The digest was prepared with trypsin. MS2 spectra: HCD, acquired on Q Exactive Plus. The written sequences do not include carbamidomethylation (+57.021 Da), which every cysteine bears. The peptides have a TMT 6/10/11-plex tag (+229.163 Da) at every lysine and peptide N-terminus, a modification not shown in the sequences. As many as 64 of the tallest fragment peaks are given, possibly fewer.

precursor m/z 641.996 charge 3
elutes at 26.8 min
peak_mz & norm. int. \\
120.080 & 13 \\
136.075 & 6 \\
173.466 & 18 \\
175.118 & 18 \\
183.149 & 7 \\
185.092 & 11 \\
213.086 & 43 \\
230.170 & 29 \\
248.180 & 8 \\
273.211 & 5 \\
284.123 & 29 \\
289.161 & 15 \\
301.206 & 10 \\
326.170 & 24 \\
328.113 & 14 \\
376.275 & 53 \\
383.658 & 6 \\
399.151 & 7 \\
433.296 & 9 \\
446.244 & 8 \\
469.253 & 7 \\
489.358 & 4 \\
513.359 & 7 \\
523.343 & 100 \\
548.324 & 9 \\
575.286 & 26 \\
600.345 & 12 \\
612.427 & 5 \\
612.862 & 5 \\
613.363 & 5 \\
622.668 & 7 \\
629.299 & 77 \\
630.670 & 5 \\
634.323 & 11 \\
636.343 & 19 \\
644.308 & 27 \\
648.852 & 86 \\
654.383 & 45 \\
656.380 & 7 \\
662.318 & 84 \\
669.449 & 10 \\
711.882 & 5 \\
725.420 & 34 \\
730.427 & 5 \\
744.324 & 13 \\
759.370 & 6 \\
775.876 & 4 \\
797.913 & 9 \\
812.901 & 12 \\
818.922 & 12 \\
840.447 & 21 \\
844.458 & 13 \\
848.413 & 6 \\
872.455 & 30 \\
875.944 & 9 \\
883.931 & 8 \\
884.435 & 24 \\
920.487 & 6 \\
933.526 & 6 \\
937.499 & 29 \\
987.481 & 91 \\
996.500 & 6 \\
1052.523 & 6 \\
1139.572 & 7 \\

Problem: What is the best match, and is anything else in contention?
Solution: SEESPIDPDAMFK (99%)

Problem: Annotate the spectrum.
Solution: 120.080 [immonium F]; 185.092 [internal SP]; 213.086 [internal DP]; 230.170 [intact tag]; 284.123 [internal PDA]; 326.170 [internal PID]; 328.113 [internal DPD]; 376.275 [y1]; 399.151 [internal DPDA]; 446.244 [b2]; 469.253 [y6(2+)]; 523.343 [y2]; 575.286 [b3]; 634.323 [a4]; 644.308 [b4-H2O]; 654.383 [y3]; 662.318 [b4]; 725.420 [y4]; 759.370 [b5]; 840.447 [y5]; 844.458 [a6]; 872.455 [b6]; 937.499 [y6]; 987.481 [b7]; 1052.523 [y7]

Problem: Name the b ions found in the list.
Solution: b2, b3, b4, b5, b6 and b7.

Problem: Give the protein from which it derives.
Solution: glutamine--tRNA ligase (CTHT_0030930, G0S470, Chaetomium thermophilum), residues 85 to 97.

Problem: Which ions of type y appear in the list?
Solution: y1, y2, y3, y4, y5, y6 and y7.